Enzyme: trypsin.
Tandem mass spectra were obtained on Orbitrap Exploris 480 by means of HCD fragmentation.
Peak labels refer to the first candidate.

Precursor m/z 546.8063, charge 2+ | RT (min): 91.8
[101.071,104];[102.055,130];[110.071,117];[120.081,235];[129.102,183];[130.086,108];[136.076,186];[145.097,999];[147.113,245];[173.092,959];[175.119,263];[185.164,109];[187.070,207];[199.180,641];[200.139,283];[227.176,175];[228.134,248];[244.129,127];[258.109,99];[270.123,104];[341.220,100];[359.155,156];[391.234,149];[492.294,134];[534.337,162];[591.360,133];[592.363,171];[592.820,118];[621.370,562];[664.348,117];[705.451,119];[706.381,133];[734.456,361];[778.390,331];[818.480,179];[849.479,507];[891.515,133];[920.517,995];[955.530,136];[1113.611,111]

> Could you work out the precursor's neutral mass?
1091.598 Da = 2 × (m/z − 1.00728).

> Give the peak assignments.
F immonium 120.081, a2 145.097, b2 173.092, y1 175.119, int(AD) 187.070, b3 244.129, int(AAD) 258.109, b4 359.155, y4 534.337, y5 621.370, y6 734.456, y7 849.479, y8 920.517

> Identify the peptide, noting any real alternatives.
TAADLSFVIR
Reliability: secure, 99%
Next best: none found
Likely co-fragmented peptide: IINIASAHGLVASPFK, charge 3, m/z 546.65; its peaks: y1 147.113, b2 227.176, b3 341.220, y3 391.234, y8 818.480, y9 955.530